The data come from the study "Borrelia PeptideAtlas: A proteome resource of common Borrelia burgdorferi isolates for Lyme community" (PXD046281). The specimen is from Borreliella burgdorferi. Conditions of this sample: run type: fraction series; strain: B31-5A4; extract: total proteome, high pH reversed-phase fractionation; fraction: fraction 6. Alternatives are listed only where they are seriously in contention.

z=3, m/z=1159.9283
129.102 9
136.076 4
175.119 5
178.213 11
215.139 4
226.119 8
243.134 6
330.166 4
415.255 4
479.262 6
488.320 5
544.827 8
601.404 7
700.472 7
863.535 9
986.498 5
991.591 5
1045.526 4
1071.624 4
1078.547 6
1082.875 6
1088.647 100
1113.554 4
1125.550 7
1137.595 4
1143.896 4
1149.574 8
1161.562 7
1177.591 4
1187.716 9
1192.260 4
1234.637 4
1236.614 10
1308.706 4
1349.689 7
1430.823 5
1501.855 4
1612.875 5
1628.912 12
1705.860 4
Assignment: unidentified